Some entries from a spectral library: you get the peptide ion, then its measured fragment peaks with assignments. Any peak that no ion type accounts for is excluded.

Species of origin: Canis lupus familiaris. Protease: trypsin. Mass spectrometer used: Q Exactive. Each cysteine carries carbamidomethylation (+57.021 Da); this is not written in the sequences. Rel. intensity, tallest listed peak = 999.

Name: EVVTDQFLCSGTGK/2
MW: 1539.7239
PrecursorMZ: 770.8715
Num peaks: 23
101.072 487 imm(Q)
129.103 101 y1-H2O
147.113 37 y1
201.124 999 a2
204.135 127 y2
211.108 171 b2-H2O
229.119 589 b2
310.177 80 b3-H2O
328.189 66 b3
345.142 101 int TDQ
362.204 112 y4
411.226 72 b4-H2O
449.236 191 y5
492.214 39 int TDQF
591.260 67 y6-H2O
609.267 357 y6
722.354 260 y7
869.420 249 y8
980.457 89 y9-NH3
997.479 94 y9
1112.507 202 y10
1213.556 238 y11
1312.624 124 y12
ID confidence: near certain

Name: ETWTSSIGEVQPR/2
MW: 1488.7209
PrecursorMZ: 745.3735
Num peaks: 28
159.092 999 imm(W)
175.119 61 y1
203.103 56 a2
213.087 68 b2-H2O
228.135 20 int VQ
231.098 65 b2
255.145 99 y2-NH3
260.139 92 int TW-CO
270.125 39 int TW-H2O
272.172 230 y2
288.134 107 int TW
383.206 25 y3-NH3
389.181 15 a3
399.167 142 b3-H2O
400.230 125 y3
417.176 29 b3
499.299 164 y4
500.216 98 b4-H2O
518.223 21 b4
628.343 67 y5
685.363 611 y6
798.447 235 y7
885.479 339 y8
954.497 30 y9-H2O
972.511 498 y9
1055.550 23 y10-H2O
1073.560 380 y10
1259.642 71 y11
ID confidence: very likely